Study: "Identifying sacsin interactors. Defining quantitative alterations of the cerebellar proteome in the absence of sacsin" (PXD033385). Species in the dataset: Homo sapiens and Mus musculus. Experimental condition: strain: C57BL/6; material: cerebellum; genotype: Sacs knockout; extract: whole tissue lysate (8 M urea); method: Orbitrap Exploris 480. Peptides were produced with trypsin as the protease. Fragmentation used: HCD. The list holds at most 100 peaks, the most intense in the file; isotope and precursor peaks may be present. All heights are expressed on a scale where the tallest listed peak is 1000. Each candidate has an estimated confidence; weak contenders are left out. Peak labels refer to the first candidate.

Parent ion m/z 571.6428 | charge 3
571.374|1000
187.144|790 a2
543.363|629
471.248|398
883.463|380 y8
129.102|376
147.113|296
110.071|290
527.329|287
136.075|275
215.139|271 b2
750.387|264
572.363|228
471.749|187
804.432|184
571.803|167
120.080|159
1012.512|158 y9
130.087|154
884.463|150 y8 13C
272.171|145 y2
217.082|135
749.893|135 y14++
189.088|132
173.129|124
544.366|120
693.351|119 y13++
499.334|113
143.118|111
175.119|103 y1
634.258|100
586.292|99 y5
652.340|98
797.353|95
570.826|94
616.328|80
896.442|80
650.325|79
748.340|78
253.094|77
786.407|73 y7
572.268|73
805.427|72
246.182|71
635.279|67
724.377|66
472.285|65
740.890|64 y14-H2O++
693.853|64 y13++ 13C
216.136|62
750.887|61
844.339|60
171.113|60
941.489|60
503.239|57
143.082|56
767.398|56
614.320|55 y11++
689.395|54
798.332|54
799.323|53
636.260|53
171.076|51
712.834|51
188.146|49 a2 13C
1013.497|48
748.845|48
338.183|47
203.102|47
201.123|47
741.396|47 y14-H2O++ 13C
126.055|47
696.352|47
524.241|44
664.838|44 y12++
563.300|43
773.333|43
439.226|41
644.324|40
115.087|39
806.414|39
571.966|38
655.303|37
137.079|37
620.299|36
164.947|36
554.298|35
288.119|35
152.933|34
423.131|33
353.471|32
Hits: {"TILGTSKEPSLGEQPR": 0.99}
Modified residues: none | Calculated monoisotopic mass: 1711.9105 Da | Intensity explained: 24% | Backbone bonds with an ion: 10 of 15 | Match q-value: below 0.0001 | Source protein: Microtubule cross-linking factor 1 (Mtcl1, Q3UHU5) | Residues: 303-318 | Precursor neutral mass: 1711.907 Da | Order not shown by the fragments: T1-I2, S6-K7, S10-L11, G12-Q14